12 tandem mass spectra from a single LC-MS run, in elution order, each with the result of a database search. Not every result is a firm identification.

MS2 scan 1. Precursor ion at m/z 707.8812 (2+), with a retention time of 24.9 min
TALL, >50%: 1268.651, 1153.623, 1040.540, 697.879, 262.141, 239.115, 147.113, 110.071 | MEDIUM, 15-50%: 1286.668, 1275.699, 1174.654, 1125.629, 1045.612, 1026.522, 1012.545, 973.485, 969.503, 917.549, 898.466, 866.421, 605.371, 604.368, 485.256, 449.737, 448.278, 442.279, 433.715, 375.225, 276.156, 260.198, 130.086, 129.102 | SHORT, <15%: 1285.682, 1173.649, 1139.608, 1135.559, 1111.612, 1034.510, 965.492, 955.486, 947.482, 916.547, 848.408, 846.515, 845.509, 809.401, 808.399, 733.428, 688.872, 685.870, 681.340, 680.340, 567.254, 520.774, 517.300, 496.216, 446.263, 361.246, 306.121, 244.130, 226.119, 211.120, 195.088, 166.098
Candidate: ATLRPE[+14.0157]SEAALDK
Assignment confidence: tentative
Also possible: ATLRPESE[+14.0157]AALDK [tentative]
The doubt is over which residue is modified.
Precursor neutral mass: 1413.748 Da
Matched peaks for the leading candidate:
  147.113 y1
  262.141 y2
  375.225 y3
  446.263 y4
  517.300 y5
  973.485 y9
  442.279 b4
  898.466 b8
  449.737 b8++
  969.503 b9
  485.256 b9++
  1040.540 b10
  520.774 b10++
  1153.623 b11
  1268.651 b12
  129.102 y1-H2O
  130.086 y1-NH3
  244.130 y2-H2O
  1012.545 a10
  1125.629 a11

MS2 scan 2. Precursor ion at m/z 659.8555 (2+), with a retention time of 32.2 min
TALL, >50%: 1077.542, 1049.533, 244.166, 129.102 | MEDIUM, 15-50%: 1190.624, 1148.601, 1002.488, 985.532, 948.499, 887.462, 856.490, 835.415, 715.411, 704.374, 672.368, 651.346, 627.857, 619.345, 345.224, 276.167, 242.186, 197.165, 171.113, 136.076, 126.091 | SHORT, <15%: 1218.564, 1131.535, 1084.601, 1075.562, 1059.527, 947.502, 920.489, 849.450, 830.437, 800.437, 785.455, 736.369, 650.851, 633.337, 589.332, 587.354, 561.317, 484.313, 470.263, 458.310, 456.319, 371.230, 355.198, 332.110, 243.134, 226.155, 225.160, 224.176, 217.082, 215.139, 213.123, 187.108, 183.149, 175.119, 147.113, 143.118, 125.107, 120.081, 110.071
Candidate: [+42.0106]-KVEAIM[+15.9949]AIETR
Assignment confidence: fair
Precursor neutral mass: 1317.696 Da
Matched peaks:
  175.119 y1
  276.167 y2
  589.332 y5
  736.369 y6
  849.450 y7
  920.489 y8
  1049.533 y9
  1148.601 y10
  171.113 b1
  470.263 b4
  672.368 y6-CH4SO
  785.455 y7-CH4SO
  856.490 y8-CH4SO
  985.532 y9-CH4SO
  1084.601 y10-CH4SO
  143.118 a1
  242.186 a2
  371.230 a3
  627.857 precursor-CH4SO++
  650.851 precursor-H2O++
  651.346 precursor-NH3++

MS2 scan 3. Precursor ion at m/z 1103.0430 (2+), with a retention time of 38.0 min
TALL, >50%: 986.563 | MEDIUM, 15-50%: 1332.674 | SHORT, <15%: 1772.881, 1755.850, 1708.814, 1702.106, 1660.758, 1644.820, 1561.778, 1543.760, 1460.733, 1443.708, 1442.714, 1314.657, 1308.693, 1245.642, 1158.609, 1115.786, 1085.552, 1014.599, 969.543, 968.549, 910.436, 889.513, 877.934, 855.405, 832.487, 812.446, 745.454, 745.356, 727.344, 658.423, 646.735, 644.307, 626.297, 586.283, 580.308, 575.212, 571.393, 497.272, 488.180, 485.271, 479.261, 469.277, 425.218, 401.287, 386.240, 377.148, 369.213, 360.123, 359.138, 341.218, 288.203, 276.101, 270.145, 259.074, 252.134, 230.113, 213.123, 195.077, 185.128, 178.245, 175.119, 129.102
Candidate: [+26.0157]-VSGVQM[+15.9949]TQSSGDPGSSSGILIR
Assignment confidence: fair
Precursor neutral mass: 2204.071 Da
Matched peaks:
  175.119 y1
  288.203 y2
  401.287 y3
  571.393 y5
  658.423 y6
  745.454 y7
  832.487 y8
  889.513 y9
  986.563 y10
  1158.609 y12
  1245.642 y13
  1332.674 y14
  1460.733 y15
  1561.778 y16
  1708.814 y17
  213.123 b2
  270.145 b3
  369.213 b4
  497.272 b5
  644.307 b6
  745.356 b7
  968.549 y10-H2O
  969.543 y10-NH3
  1314.657 y14-H2O
  1442.714 y15-H2O
  1443.708 y15-NH3
  1543.760 y16-H2O
  1644.820 y17-CH4SO
  1772.881 y18-CH4SO
  910.436 y18-NH3++
  252.134 b3-H2O
  479.261 b5-H2O
  580.308 b6-CH4SO
  626.297 b6-H2O
  727.344 b7-H2O
  855.405 b8-H2O
  185.128 a2
  341.218 a4
  469.277 a5
  230.113 internal TQ
  276.101 internal QM[+15.9949]
  359.138 internal QM[+15.9949]T-H2O
  377.148 internal QM[+15.9949]T

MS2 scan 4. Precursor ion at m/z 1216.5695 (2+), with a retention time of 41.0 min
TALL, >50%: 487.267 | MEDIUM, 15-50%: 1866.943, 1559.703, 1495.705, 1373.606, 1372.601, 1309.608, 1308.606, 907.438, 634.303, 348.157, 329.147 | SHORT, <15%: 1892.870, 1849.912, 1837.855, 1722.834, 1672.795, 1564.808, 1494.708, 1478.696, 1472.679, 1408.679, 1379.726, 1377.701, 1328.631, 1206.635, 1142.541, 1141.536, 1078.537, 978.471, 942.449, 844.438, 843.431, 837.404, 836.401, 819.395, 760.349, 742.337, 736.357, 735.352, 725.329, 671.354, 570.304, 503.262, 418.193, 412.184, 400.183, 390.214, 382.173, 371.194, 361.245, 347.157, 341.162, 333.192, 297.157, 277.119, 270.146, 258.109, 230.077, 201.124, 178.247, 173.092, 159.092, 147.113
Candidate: ITSTAADGGLSVGC[+57.0215]YAATTM[+15.9949]PGWK with an M+1 precursor
Assignment confidence: good
Intensity explained: 37%; Precursor neutral mass: 2431.124 Da (M+1 peak); Residues the ladder does not order: I1-C14
Matched peaks:
  147.113 y1
  333.192 y2
  390.214 y3
  487.267 y4
  634.303 y5
  735.352 y6
  836.401 y7
  907.438 y8
  978.471 y9
  1141.536 y10
  570.304 y5-CH4SO
  671.354 y6-CH4SO
  230.077 internal DGG
  258.109 internal AAD
  341.162 internal PGW
  159.092 immonium W
  736.357 y6 13C
  837.404 y7 13C
  1142.541 y10 13C

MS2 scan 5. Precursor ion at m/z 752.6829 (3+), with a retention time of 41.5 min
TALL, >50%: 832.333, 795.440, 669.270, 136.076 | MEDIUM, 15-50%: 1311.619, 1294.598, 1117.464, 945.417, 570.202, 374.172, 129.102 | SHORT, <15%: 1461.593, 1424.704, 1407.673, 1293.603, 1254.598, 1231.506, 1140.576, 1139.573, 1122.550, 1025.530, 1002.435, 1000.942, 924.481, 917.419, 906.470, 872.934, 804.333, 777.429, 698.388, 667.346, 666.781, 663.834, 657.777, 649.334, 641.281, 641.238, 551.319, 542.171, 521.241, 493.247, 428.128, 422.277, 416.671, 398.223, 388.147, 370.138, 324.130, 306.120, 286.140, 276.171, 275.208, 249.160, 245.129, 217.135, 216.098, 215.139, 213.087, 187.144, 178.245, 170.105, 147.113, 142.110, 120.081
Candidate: none found
Precursor neutral mass: 2255.027 Da

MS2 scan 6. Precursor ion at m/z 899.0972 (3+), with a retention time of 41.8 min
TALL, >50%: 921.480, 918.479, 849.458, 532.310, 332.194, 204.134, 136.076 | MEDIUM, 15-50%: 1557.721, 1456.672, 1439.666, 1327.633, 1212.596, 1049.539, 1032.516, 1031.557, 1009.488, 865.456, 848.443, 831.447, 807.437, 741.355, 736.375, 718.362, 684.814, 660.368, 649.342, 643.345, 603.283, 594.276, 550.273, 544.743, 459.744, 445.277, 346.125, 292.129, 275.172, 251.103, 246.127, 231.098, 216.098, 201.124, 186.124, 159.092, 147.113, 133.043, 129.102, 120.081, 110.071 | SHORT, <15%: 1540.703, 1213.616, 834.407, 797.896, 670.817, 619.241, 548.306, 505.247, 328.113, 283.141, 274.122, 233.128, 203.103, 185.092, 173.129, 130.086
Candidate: no peptide assigned
Precursor neutral mass: 2694.270 Da

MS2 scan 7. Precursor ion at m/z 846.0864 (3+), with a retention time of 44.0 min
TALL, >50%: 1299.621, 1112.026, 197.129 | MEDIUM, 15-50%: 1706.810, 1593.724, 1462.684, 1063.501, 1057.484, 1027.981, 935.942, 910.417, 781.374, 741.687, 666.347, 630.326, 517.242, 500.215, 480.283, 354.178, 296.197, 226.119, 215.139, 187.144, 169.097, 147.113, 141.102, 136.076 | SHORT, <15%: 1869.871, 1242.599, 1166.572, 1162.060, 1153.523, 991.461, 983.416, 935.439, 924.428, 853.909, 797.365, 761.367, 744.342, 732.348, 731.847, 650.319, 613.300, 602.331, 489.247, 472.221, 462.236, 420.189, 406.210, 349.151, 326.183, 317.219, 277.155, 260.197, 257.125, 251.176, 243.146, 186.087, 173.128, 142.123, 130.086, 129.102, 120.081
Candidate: ITVPAGQYIMYGK[+57.0215]FEDGEYGIK
Assignment confidence: good
Intensity explained: 88%; Precursor neutral mass: 2535.237 Da; Residues the ladder does not order: I1-T2, G6-Q7, G17-E18
Matched peaks:
  147.113 y1
  260.197 y2
  317.219 y3
  480.283 y4
  666.347 y6
  781.374 y7
  910.417 y8
  1057.484 y9
  1242.599 y10
  1299.621 y11
  650.319 y11++
  1462.684 y12
  731.847 y12++
  1593.724 y13
  797.365 y13++
  1706.810 y14
  853.909 y14++
  1869.871 y15
  935.439 y15++
  1027.981 y17++
  1063.501 y18++
  1112.026 y19++
  741.687 y19+++
  215.139 b2
  129.102 y1-H2O
  130.086 y1-NH3
  197.129 b2-H2O
  296.197 b3-H2O
  187.144 a2
  141.102 internal PA-CO
  169.097 internal PA
  186.087 internal GQ
  226.119 internal PAG
  243.146 internal GK[+57.0215]
  257.125 internal AGQ
  277.155 internal YI
  349.151 internal GQY
  354.178 internal PAGQ
  406.210 internal YGK[+57.0215]
  420.189 internal AGQY
  462.236 internal K[+57.0215]FE
  517.242 internal PAGQY
  630.326 internal PAGQYI
  120.081 immonium F
  136.076 immonium Y
  732.348 y12++ 13C
  935.942 y15++ 13C

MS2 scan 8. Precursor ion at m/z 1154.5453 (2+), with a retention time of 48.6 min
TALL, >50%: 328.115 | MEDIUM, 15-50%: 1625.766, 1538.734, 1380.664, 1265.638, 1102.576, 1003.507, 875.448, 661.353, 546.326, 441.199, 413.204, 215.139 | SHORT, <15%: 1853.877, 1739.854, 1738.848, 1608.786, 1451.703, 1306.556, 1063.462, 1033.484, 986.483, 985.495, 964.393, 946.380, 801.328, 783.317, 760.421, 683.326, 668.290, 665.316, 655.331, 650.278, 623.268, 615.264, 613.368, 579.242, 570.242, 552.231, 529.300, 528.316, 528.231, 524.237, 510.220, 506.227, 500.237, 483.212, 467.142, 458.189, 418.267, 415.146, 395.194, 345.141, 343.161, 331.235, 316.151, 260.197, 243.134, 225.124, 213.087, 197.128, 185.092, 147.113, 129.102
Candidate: [+42.0106]-SLPDDISSADYVQDVDQSALK
Assignment confidence: fair
Precursor neutral mass: 2307.076 Da
Matched peaks:
  147.113 y1
  260.197 y2
  331.235 y3
  418.267 y4
  546.326 y5
  661.353 y6
  760.421 y7
  875.448 y8
  1003.507 y9
  1102.576 y10
  1265.638 y11
  1380.664 y12
  1451.703 y13
  1538.734 y14
  1625.766 y15
  1738.848 y16
  1853.877 y17
  1033.484 y19++
  243.134 b2
  570.242 b5
  683.326 b6
  129.102 y1-H2O
  528.316 y5-H2O
  529.300 y5-NH3
  985.495 y9-H2O
  986.483 y9-NH3
  225.124 b2-H2O
  552.231 b5-H2O
  665.316 b6-H2O
  215.139 a2
  655.331 a6
  185.092 internal PD-CO
  213.087 internal PD
  316.151 internal DIS
  328.115 internal PDD
  343.161 internal VQD
  441.199 internal LPDD
  458.189 internal QDVD
  506.227 internal DYVQ
  528.231 internal PDDIS
  615.264 internal PDDISS
  1739.854 y16 13C

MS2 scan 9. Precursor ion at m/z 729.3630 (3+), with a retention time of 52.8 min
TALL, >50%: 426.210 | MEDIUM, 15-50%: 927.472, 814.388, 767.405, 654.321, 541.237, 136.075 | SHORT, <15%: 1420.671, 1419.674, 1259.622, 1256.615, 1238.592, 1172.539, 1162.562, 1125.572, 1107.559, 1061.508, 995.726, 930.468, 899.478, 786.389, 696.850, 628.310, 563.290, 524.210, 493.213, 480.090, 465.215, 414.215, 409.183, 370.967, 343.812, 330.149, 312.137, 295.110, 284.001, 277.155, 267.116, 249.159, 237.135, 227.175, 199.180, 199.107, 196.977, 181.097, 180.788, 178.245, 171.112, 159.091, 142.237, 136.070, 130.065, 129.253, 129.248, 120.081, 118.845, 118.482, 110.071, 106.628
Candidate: LYHVDWIPTMYLIDPN[-17.0265]GR
Assignment confidence: fair
Precursor neutral mass: 2185.067 Da
Matched peaks:
  426.210 y4
  541.237 y5
  654.321 y6
  767.405 y7
  930.468 y8
  1061.508 y9
  1162.562 y10
  277.155 b2
  414.215 b3
  628.310 b5
  814.388 b6
  927.472 b7
  1125.572 b9
  563.290 b9++
  1256.615 b10
  1419.674 b11
  409.183 y4-NH3
  524.210 y5-NH3
  1107.559 b9-H2O
  1238.592 b10-H2O
  249.159 a2
  786.389 a6
  899.478 a7
  171.112 internal PT-CO
  181.097 internal PT-H2O
  199.107 internal PT
  199.180 internal LI-CO
  227.175 internal LI
  237.135 internal HV
  267.116 internal MY-CO
  295.110 internal MY
  312.137 internal PTM-H2O
  330.149 internal PTM
  493.213 internal PTMY
  110.071 immonium H
  136.075 immonium Y
  159.091 immonium W
  1420.671 b11 13C

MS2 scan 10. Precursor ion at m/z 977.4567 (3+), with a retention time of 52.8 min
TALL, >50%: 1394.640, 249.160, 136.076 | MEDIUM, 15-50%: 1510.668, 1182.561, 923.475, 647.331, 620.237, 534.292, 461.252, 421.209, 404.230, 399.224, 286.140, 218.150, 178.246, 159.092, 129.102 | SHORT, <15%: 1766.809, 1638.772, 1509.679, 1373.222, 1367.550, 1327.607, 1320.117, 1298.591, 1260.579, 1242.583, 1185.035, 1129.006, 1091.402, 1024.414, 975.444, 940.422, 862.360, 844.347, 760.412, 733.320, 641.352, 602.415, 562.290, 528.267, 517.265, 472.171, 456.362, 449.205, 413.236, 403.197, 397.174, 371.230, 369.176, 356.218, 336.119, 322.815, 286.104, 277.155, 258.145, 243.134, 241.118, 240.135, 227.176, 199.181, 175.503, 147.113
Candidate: IYN[+0.9840]GLIELSC[+57.0215]EKDPDSGDYLWGWAK
Assignment confidence: firm
Intensity explained: 71%; Precursor neutral mass: 2929.348 Da; Residues the ladder does not order: I1-Y2, N3-G4, I6-C10, E11-K12, P14-D15, S16-D18
Matched peaks:
  147.113 y1
  218.150 y2
  404.230 y3
  461.252 y4
  647.331 y5
  760.412 y6
  923.475 y7
  1182.561 y10
  1394.640 y12
  1509.679 y13
  1766.809 y15
  1185.035 y20++
  1327.607 y23++
  277.155 b2
  449.205 b4
  562.290 b5
  129.102 y1-H2O
  249.160 a2
  421.209 a4
  534.292 a5
  199.181 internal LI-CO
  227.176 internal LI
  240.135 internal EK-H2O
  243.134 internal IE
  258.145 internal EK
  286.140 internal N[+0.9840]GL
  336.119 internal YN[+0.9840]G
  356.218 internal LIE
  399.224 internal N[+0.9840]GLI
  472.171 internal PDSGD
  136.076 immonium Y
  159.092 immonium W

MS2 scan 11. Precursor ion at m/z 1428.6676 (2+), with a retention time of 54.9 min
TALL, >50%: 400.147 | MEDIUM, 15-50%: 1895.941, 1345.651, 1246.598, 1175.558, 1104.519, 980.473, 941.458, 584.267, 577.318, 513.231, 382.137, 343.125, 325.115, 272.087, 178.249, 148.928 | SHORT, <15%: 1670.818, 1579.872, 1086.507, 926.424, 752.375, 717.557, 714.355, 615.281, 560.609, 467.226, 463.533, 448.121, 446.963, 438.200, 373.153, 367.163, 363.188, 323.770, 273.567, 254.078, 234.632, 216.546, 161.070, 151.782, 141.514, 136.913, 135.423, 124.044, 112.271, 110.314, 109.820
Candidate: [+42.0106]-NDAGIATPDPGAM[+15.9949]ELVAAYNYSTLTDK
Assignment confidence: fair
Also possible: [+42.0106]-NDAGIATPDP[+15.9949]GAMELVAAYNYSTLTDK [speculative]
The doubt is over which residue is modified.
Precursor neutral mass: 2855.321 Da
Matched peaks for the leading candidate:
  363.188 y3
  577.318 y5
  941.458 y8
  1104.519 y9
  1175.558 y10
  1246.598 y11
  980.473 y18++
  1086.507 y20++
  272.087 b2
  343.125 b3
  400.147 b4
  513.231 b5
  584.267 b6
  1670.818 y15-CH4SO
  1895.941 y18-CH4SO
  254.078 b2-H2O
  325.115 b3-H2O
  382.137 b4-H2O
  367.163 internal PDPG
  373.153 internal PGAM[+15.9949]
  438.200 internal PDPGA
  615.281 internal PGAM[+15.9949]EL

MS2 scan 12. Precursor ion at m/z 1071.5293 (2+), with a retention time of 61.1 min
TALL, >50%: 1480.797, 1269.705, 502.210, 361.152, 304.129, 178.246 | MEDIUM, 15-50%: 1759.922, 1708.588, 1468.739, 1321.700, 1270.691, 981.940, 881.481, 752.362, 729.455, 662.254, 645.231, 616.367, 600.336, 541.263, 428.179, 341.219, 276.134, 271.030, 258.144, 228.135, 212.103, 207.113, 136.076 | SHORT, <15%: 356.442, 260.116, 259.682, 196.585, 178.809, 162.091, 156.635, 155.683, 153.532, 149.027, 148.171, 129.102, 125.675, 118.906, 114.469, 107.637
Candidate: [+26.0157]-YNGWDPNPNSEILNLLEK
Assignment confidence: tentative
Precursor neutral mass: 2141.044 Da
Matched peaks:
  616.367 y5
  729.455 y6
  1269.705 y11
  1480.797 y13
  304.129 b2
  361.152 b3
  662.254 b5
  129.102 y1-H2O
  258.144 y2-H2O
  645.231 b5-NH3
  162.091 a1
  276.134 a2
  212.103 internal PN
  228.135 internal LN
  341.219 internal ILN
  428.179 internal PNSE
  541.263 internal PNSEI
  136.076 immonium Y

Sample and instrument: Sample from Prevotella intermedia ATCC 25611 = DSM 20706. Cells lysed and fractionated; SDS-PAGE into 12 gel segments, in-gel trypsin digestion; Dionex UHPLC with Orbitrap Fusion Lumos, FAIMS, HCD/CID/ETD/EThcD. Conditions of this sample: strain: ATCC 25611. Protease used: trypsin. The mass spectrometer was Orbitrap Fusion Lumos.